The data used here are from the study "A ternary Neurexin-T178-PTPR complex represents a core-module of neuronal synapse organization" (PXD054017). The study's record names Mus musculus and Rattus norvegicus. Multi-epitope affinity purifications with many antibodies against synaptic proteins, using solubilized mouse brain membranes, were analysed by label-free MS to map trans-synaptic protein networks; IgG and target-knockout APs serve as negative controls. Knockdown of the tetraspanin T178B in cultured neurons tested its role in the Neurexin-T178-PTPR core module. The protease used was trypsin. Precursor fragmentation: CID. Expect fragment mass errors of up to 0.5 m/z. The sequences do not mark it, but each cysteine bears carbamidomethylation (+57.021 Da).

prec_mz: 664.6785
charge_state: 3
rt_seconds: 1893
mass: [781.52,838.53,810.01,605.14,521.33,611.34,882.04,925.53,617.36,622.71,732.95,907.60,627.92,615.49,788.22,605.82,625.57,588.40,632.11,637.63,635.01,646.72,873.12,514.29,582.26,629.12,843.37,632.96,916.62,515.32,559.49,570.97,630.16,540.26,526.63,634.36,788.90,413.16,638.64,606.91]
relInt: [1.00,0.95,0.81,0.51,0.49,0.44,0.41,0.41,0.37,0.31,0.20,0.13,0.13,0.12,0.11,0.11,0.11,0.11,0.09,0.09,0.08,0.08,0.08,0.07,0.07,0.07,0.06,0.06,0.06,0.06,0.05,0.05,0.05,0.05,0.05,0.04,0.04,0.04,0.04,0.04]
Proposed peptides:
1. AASSGGPPLTTAAPQREPGAR | 90%
Mods: none
Calculated monoisotopic mass: 1991.0185 Da
Mass error: -2.4 ppm
Protein: Potassium/sodium hyperpolarization-activated cyclic nucleotide-gated channel 4 (Hcn4, O70507)
Position in protein: 1169-1189
Observed mass: 1991.014 Da
Fragment matches: 521.33 y15^3; 588.40 y18^3; 617.36 y19^3; 627.92 y12^2; 781.52 y15^2; 810.01 y16^2; 838.53 y17^2; 882.04 y18^2; 925.53 y19^2